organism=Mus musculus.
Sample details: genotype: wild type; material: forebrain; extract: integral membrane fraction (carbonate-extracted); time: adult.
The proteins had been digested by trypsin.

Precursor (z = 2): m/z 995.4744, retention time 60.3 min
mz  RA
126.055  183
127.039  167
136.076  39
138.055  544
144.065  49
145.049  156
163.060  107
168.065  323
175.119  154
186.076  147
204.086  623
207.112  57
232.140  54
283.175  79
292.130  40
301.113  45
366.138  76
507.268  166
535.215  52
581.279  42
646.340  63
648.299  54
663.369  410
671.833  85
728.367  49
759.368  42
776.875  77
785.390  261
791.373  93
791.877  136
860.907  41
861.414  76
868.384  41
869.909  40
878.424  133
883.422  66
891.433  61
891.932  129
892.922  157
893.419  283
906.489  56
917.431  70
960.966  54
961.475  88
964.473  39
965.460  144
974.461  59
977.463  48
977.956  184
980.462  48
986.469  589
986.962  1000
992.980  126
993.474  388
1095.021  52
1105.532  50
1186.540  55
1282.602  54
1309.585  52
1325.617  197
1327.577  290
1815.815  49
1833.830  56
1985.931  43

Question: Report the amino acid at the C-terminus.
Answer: Arginine, i.e. R.

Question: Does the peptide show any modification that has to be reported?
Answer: Nope.

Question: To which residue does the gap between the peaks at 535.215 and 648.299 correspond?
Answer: The two peaks differ by 113.084; this matches leucine or isoleucine (L/I), residue mass 113.084.

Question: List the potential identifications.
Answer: AYGENIGYSEKDRFQGR
Match probability: 0.99

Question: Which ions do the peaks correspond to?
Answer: 175.119: y1 | 232.140: y2 | 507.268: y4 | 663.369: y5 | 906.489: y7 | 671.833: y11 2+ | 728.367: y12 2+ | 785.390: y13 2+ | 878.424: y15 2+ | 292.130: b3 | 535.215: b5 | 648.299: b6 | 868.384: b8 | 1327.577: b12 | 1815.815: b16 | 646.340: y5-NH3 | 1105.532: y9-NH3 | 1325.617: y11-NH3 | 776.875: y13-NH3 2+ | 869.909: y15-NH3 2+ | 1309.585: b12-H2O | 207.112: a2 | 986.469: parent-H2O 2+ | 986.962: parent-NH3 2+ | 301.113: internal GEN | 136.076: Imm-Y

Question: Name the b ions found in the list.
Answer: b3, b5, b6, b8, b12 and b16.

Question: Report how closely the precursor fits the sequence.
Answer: The mass error is +0.1 ppm, as the calculated m/z is 995.4743.

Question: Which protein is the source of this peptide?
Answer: Sodium/potassium-transporting ATPase subunit beta-1 (Atp1b1, P14094), residues 279 to 295.